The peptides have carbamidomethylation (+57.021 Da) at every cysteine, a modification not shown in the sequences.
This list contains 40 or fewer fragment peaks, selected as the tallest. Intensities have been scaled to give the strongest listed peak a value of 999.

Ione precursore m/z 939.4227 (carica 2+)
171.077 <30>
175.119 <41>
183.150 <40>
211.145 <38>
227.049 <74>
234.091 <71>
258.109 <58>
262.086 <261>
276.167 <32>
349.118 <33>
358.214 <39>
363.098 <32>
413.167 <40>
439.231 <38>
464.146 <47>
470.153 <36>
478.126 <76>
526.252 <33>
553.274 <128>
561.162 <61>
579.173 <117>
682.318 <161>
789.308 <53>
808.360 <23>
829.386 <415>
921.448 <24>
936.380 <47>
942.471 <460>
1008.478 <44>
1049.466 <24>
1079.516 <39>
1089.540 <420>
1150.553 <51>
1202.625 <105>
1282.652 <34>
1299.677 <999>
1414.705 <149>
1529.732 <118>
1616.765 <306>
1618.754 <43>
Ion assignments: y1 175.119 | y2 276.167 | y3 439.231 | y4 553.274 | y5 682.318 | y6 829.386 | y7 942.471 | y8 1089.540 | y9 1202.625 | y10 1299.677 | y11 1414.705 | y12 1529.732 | y13 1616.765 | b2 262.086 | b3 349.118 | b4 464.146 | b5 579.173 | b7 789.308 | b8 936.380 | b9 1049.466 | y10-17 1282.652 | b5-18 561.162 | a2 234.091 | PL-28 internal 183.150 | PL internal 211.145 | PLF internal 358.214 | CSD internal 363.098 | CSDD internal 478.126
Likeliest peptide: TCSDDPLFLFENYTR (0.99)
Modified residues: only the fixed ones
Chemical formula: C83H120N20O28S
Calculated mass: 1876.8302 Da
Intensity explained: 90%
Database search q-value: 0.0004
Neutral mass: 1876.831 Da
Order not fixed by the main ion series: T1-C2

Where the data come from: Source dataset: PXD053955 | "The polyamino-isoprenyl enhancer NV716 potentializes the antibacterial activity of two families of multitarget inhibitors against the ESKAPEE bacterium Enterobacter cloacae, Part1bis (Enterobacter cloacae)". Species: Enterobacter cloacae. Experimental condition: strain: ATCC 23355; material: cell lysate; extract: streptavidin enrichment of click-labelled proteins. Proteolytic enzyme: trypsin. Spectra from Q Exactive Plus. Fragments with a clear isotope pattern were recalculated as singly charged ions.